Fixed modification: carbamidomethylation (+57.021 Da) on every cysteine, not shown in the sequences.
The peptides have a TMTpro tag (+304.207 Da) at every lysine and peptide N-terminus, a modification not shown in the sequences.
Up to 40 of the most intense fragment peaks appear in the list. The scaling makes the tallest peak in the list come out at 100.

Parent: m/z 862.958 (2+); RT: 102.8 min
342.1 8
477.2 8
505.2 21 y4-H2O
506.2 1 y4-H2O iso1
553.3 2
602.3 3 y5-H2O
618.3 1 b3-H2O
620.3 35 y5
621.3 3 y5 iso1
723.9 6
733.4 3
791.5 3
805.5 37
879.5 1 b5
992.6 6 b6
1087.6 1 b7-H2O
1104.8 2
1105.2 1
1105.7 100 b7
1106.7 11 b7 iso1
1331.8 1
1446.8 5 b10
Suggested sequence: ALFNELLPEDYP, 0.90
Share of listed intensity explained: 72%
Backbone bonds with an ion: 4 of 11
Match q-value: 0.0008
From protein: DNA-directed RNA polymerase subunit beta' (rpoC, A0ABY3WDV2)
Taxon: Streptomyces formicae
Specificity: one end was not made by the enzyme
Order not shown by the fragments: A1-E5, P8-D10, Y11-P12

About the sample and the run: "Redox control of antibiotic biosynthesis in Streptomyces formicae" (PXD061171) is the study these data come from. Organism(s): Streptomyces formicae. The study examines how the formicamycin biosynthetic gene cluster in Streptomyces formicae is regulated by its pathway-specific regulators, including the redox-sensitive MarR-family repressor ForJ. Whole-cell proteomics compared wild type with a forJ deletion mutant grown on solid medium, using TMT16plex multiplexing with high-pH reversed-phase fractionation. The peptides result from digestion with trypsin. Precursors were fragmented using CID; instrument: Orbitrap Eclipse. The fragment scans are low resolution (about ±0.5 m/z).